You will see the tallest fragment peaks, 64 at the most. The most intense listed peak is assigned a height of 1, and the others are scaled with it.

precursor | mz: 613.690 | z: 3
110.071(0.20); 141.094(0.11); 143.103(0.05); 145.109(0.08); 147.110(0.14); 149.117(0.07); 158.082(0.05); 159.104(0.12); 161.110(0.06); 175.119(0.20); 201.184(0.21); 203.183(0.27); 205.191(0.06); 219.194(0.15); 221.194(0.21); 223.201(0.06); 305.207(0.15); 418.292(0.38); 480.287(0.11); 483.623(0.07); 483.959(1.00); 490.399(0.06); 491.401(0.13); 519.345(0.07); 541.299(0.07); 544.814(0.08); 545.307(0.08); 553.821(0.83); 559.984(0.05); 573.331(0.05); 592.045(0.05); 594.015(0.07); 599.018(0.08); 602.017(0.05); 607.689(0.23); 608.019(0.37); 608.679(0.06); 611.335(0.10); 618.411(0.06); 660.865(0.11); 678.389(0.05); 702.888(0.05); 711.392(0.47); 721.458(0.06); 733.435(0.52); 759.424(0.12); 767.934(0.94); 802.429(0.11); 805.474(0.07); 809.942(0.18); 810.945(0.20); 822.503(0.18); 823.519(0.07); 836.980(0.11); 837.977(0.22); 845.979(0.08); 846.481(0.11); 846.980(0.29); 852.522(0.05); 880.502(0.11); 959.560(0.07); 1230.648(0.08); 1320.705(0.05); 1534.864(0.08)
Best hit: [iTRAQ8plex]-LTVDFHTNK[iTRAQ8plex]R
Match probability: 0.99
Formula: C68[13C]14H135N23[15N]2O22
Calculated mass: 1838.0624 Da
Intensity explained: 41%
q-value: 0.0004
Source protein: 40S ribosomal protein S17 (PTTT1_LOCUS51607, A0A8J9X8E5)
Measured neutral mass: 1838.048 Da
Residues whose order the peaks leave open: N8-K9
Ion assignments: 110.071 -> imm H, 175.119 -> y1, 418.292 -> b1, 480.287 -> y5++, 519.345 -> b2, 544.814 -> y6-H2O++, 545.307 -> y6-NH3++, 553.821 -> y6++, 607.689 -> precursor-H2O+++, 608.019 -> precursor-NH3+++, 611.335 -> y7++, 618.411 -> b3, 660.865 -> y8++, 702.888 -> y9-NH3++, 711.392 -> y9++, 721.458 -> y3, 733.435 -> b4, 805.474 -> y4-NH3, 822.503 -> y4, 880.502 -> b5, 959.560 -> y5

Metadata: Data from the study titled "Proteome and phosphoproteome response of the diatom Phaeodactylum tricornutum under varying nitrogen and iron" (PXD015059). Sampled organism(s): Phaeodactylum tricornutum. Conditions of this sample: material: cells. Cleaved with trypsin. Measurements were performed with LTQ Orbitrap Velos as the instrument.